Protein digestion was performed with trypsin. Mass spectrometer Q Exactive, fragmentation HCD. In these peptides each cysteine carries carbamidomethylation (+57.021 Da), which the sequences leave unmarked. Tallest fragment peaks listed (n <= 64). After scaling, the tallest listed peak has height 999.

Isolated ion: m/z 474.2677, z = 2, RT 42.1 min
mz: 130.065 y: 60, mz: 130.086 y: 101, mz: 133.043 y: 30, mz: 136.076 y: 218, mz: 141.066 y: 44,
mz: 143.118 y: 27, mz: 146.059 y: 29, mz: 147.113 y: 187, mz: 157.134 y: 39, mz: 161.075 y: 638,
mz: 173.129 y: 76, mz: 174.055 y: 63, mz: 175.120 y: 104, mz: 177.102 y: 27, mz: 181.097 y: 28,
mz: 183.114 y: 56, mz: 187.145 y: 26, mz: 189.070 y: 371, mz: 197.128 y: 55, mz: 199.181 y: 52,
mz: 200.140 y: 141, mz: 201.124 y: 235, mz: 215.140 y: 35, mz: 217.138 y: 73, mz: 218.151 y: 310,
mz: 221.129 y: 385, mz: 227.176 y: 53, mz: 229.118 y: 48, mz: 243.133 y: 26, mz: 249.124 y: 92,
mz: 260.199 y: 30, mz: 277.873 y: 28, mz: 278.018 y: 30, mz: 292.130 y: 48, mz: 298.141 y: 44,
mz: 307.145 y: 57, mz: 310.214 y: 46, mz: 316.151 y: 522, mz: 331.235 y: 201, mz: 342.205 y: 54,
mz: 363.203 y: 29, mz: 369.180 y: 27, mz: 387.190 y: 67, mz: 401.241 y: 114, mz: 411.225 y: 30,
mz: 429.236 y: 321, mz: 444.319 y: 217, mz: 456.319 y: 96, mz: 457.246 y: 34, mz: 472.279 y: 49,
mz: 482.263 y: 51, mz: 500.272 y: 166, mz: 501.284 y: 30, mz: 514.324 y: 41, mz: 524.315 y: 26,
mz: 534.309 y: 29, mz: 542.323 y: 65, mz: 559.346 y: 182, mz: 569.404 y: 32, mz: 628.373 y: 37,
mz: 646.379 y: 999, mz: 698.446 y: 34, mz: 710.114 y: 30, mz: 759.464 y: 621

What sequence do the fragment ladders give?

From precursor m/z 474.2677 and charge 2+, the neutral mass comes to 946.521 Da.

y fragments, read from the C-terminus, starting with one water and one proton (19.018):
y1 147.113: +128.095 = K
y2 218.151: +71.038 = A
y3 331.235: +113.084 = L/I
y4 444.319: +113.084 = L/I
y5 559.346: +115.027 = D
y6 646.379: +87.033 = S
y7 759.464: +113.085 = L/I
From the end of the y ladder to the whole peptide (MH+): 188.06 = a gap consistent with G + M, or S + T

Combined: <gap 188.06>LSDLLAK. These steps give only the mass of each gap. L = Leu or Ile.

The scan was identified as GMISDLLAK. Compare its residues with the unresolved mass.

GM weighs 188.062, for the gap of 188.06.
Its calculated mass is 946.516 Da, and the precursor gives 946.521.

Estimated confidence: 99%
Fragment matches:
147.113 → y(1)
218.151 → y(2)
331.235 → y(3)
444.319 → y(4)
559.346 → y(5)
646.379 → y(6)
759.464 → y(7)
189.070 → b(2)
130.086 → y(1)-NH3
200.140 → y(2)-H2O
201.124 → y(2)-NH3
542.323 → y(5)-NH3
628.373 → y(6)-H2O
161.075 → a(2)
199.181 → internal LL-CO
227.176 → internal LL
229.118 → internal DL
298.141 → internal ISD-H2O
316.151 → internal ISD
342.205 → internal DLL
429.236 → internal ISDL